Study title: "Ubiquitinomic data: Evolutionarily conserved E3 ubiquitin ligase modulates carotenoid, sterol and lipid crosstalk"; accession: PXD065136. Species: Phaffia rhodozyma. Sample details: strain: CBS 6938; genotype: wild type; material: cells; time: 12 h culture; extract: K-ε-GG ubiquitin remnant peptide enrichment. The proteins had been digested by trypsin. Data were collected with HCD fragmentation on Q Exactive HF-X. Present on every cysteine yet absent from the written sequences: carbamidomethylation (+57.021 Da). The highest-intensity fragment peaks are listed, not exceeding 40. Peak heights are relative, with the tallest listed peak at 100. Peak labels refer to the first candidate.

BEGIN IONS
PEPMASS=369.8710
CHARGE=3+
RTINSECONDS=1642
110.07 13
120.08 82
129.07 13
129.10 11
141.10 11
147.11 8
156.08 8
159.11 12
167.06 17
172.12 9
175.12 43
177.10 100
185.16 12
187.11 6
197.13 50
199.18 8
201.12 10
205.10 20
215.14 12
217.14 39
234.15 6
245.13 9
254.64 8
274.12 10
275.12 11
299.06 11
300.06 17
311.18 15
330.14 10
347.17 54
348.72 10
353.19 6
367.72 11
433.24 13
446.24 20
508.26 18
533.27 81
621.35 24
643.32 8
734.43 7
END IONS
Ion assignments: 147.11 (y1 +K) | 234.15 (y2 +S) | 508.26 (y4 +HH) | 254.64 (y4++) | 621.35 (y5 +L) | 311.18 (y5++) | 734.43 (y6 +I) | 367.72 (y6++) | 433.24 (y7++ +M) | 129.10 (y1-H2O) | 353.19 (y3-H2O) | 177.10 (y3-H2O++) | 215.14 (a2) | 110.07 (imm. H)
Best match: EIMILHHSK
Assignment confidence: 99%
Modifications: none; Molecular formula: C49H82N14O13S; Monoisotopic mass: 1106.5906 Da; Bonds covered: 6 of 8; From protein: Superoxide dismutase (A0A0F7SJJ7); Organism: Phaffia rhodozyma; Order not shown by the fragments: E1-I2